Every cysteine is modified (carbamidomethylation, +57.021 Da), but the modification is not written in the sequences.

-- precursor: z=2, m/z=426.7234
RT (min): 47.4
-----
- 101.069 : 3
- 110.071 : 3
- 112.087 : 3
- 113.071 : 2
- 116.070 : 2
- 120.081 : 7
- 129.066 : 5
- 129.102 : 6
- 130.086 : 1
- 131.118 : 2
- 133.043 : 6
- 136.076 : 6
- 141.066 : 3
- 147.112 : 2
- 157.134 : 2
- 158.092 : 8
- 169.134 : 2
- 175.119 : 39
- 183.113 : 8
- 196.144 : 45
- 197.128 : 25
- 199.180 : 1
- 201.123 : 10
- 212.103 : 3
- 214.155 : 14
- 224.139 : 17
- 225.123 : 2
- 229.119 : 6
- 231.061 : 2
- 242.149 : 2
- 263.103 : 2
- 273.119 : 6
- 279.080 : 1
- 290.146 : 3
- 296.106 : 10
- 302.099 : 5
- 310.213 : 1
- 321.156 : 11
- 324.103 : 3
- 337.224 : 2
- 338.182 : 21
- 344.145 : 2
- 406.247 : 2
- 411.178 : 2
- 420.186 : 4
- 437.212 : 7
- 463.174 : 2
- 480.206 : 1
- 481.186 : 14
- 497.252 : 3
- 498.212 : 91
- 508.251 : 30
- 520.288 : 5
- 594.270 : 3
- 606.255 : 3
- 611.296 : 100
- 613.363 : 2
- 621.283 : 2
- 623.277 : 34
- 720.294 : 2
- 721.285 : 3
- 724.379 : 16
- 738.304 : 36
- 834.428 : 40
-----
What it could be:
1. QIAAMYR | 90%
Modified residues: none; Molecular formula: C37H61N11O10S; Error: -0.1 ppm; Matched intensity: 35%; Cleavages seen: 4 of 6; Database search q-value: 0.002; Order not fixed by the main ion series: A3-M5
Annotation:
m/z 101.069: a1+
m/z 112.087: Imm-R-NH3
m/z 136.076: Imm-Y
m/z 158.092: y1-NH3+
m/z 175.119: y1+
m/z 214.155: a2+
m/z 224.139: b2-H2O+
m/z 225.123: b2-NH3+
m/z 242.149: b2+
m/z 321.156: y2-NH3+
m/z 338.182: y2+
m/z 497.252: b5-H2O+
m/z 594.270: y5-NH3+
m/z 611.296: y5+
m/z 724.379: y6+
Another precursor seems to contribute: LDDAFDR (2+, m/z 426.20): b2+ 229.119, y2+ 290.146, b3+ 344.145, y3+ 437.212, y4+ 508.251, y5+ 623.277, y6+ 738.304

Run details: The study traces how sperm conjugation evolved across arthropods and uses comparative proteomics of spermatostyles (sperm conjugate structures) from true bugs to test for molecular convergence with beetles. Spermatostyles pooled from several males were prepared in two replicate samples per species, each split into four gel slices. Proteins were subjected to digestion with trypsin. Mass spectrometer used: Orbitrap Fusion Lumos.